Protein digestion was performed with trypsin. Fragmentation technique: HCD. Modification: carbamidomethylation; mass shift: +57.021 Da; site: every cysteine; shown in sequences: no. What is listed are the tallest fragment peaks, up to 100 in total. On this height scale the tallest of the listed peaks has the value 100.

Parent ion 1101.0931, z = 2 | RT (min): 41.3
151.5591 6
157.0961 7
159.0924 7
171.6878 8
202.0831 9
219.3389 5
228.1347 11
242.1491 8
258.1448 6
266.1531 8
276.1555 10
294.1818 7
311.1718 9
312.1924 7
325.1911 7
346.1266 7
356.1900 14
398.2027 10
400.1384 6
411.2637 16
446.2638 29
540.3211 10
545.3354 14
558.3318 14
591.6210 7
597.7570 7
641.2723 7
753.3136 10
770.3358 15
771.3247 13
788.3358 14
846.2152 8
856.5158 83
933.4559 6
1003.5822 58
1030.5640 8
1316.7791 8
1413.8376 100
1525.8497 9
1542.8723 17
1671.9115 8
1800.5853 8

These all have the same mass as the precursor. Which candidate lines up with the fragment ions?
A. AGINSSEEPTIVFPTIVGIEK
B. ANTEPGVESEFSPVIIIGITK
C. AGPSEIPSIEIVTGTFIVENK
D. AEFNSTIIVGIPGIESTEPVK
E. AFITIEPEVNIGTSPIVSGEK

Best fit: A

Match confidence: confident
Assigned peaks: [(157.10, "internal VG"), (202.08, "internal NS"), (228.13, "internal IN"), (242.15, "b3"), (258.14, "y2-H2O"), (276.16, "y2"), (294.18, "internal PTI-H2O"), (312.19, "internal PTI"), (346.13, "internal SEE"), (356.19, "b4"), (446.26, "y4"), (545.34, "y5"), (558.33, "internal PTIVF"), (770.34, "b8-H2O"), (771.32, "b8-NH3"), (788.34, "b8"), (856.52, "y8"), (1003.58, "y9"), (1316.78, "y12"), (1413.84, "y13"), (1525.85, "y14-NH3"), (1542.87, "y14"), (1671.91, "y15")]